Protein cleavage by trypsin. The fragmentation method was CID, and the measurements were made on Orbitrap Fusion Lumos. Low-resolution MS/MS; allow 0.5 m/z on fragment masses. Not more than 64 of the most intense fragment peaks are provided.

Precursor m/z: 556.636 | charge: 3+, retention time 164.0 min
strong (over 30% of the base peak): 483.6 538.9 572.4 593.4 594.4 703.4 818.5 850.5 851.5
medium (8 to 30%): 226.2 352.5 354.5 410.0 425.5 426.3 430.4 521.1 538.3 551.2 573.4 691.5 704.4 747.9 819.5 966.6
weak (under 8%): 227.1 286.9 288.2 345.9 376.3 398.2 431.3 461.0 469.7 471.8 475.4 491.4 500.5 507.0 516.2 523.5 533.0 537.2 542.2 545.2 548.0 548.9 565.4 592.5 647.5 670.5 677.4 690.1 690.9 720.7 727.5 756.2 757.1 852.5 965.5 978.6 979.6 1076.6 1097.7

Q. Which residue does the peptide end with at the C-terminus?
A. R = arginine.

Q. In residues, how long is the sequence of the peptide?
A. The peptide is 11 residues long.

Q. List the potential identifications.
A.
1. [TMT6plex]-SLYPQFMFHLR [0.99]

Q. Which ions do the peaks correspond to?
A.
y2 288.2
y5²⁺ 352.5
b5²⁺ 410.0
y3 425.5
b2 430.4
b2 M+1 431.3
b6²⁺ 483.6
y8²⁺ 538.3
a3 565.4
y4 572.4
b3 593.4
b3 M+1 594.4
b9²⁺ 690.9
y5 703.4
b10²⁺ 747.9
b5 818.5
y6 850.5
b6 965.5
y7 978.6

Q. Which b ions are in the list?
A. b2, b3, b5, b6, b9 and b10.